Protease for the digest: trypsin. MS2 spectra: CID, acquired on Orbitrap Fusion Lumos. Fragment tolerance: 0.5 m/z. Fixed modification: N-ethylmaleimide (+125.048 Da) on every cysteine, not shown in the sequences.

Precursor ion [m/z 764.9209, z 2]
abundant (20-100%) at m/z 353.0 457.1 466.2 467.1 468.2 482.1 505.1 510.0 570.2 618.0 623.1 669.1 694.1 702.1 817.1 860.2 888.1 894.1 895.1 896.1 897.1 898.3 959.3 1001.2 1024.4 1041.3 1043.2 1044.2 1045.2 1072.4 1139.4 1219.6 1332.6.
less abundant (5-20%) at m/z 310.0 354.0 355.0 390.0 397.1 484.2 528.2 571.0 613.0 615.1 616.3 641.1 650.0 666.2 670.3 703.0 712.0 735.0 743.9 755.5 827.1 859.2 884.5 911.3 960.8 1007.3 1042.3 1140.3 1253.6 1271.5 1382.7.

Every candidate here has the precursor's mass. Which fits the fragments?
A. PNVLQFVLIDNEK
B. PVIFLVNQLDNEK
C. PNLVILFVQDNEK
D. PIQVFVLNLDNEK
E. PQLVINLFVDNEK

Choice B (PVIFLVNQLDNEK). Matched b and y ion counts: 8 for A, 17 for B, 8 for C, 8 for D and 6 for E.

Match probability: 0.99
Marked peaks:
* 390.0 = y3
* 505.1 = y4
* 618.0 = y5
* 860.2 = y7
* 959.3 = y8
* 1072.4 = y9
* 1219.6 = y10
* 1332.6 = y11
* 310.0 = b3
* 457.1 = b4
* 570.2 = b5
* 669.1 = b6
* 911.3 = b8
* 1024.4 = b9
* 1139.4 = b10
* 1253.6 = b11
* 1382.7 = b12
* 1007.3 = b9-NH3
* 571.0 = b5 iso1
* 670.3 = b6 iso1
* 1140.3 = b10 iso1